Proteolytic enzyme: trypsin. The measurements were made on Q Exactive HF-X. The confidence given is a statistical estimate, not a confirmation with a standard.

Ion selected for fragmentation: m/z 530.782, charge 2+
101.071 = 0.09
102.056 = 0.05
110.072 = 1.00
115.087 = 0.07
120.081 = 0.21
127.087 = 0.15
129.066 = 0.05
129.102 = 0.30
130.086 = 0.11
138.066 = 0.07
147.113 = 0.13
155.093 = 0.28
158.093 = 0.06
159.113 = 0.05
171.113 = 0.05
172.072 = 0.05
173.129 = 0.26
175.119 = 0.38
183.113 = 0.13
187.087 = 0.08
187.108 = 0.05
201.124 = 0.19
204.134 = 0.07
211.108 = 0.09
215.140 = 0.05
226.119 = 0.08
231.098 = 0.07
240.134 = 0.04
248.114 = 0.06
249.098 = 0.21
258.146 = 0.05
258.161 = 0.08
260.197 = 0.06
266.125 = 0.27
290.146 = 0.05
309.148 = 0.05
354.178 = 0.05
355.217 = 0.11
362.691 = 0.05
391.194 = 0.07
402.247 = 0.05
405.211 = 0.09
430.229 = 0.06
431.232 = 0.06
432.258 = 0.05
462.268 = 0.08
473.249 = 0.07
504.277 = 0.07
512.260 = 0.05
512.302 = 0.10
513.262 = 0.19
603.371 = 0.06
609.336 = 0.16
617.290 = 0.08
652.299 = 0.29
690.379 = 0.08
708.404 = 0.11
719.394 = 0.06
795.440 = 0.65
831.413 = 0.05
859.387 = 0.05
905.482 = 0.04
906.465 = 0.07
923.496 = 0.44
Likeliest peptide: HQSVFSVTR
Est. probability: 0.99
Chemical formula: C46H73N15O14
Matched intensity: 54%
Residues the ladder does not order: S6-T8
Labelled peaks:
101.071 = 0.09 "Imm-Q"
102.056 = 0.05 "?"
110.072 = 1.00 "Imm-H"
115.087 = 0.07 "?"
120.081 = 0.21 "Imm-F"
127.087 = 0.15 "?"
129.066 = 0.05 "?"
129.102 = 0.30 "?"
130.086 = 0.11 "?"
138.066 = 0.07 "?"
147.113 = 0.13 "?"
155.093 = 0.28 "?"
158.093 = 0.06 "y1-NH3"
159.113 = 0.05 "SV-CO internal"
171.113 = 0.05 "?"
172.072 = 0.05 "?"
173.129 = 0.26 "VT-CO internal"
175.119 = 0.38 "y1"
183.113 = 0.13 "VT-H2O internal"
187.087 = 0.08 "?"
187.108 = 0.05 "SV internal"
201.124 = 0.19 "VT internal"
204.134 = 0.07 "?"
211.108 = 0.09 "?"
215.140 = 0.05 "?"
226.119 = 0.08 "?"
231.098 = 0.07 "?"
240.134 = 0.04 "?"
248.114 = 0.06 "b2-H2O"
249.098 = 0.21 "b2-NH3"
258.146 = 0.05 "?"
258.161 = 0.08 "?"
260.197 = 0.06 "?"
266.125 = 0.27 "b2"
290.146 = 0.05 "?"
309.148 = 0.05 "?"
354.178 = 0.05 "?"
355.217 = 0.11 "?"
362.691 = 0.05 "?"
391.194 = 0.07 "?"
402.247 = 0.05 "?"
405.211 = 0.09 "?"
430.229 = 0.06 "?"
431.232 = 0.06 "?"
432.258 = 0.05 "?"
462.268 = 0.08 "y4"
473.249 = 0.07 "?"
504.277 = 0.07 "?"
512.260 = 0.05 "?"
512.302 = 0.10 "?"
513.262 = 0.19 "?"
603.371 = 0.06 "?"
609.336 = 0.16 "y5"
617.290 = 0.08 "?"
652.299 = 0.29 "?"
690.379 = 0.08 "?"
708.404 = 0.11 "y6"
719.394 = 0.06 "?"
795.440 = 0.65 "y7"
831.413 = 0.05 "?"
859.387 = 0.05 "?"
905.482 = 0.04 "y8-H2O"
906.465 = 0.07 "y8-NH3"
923.496 = 0.44 "y8"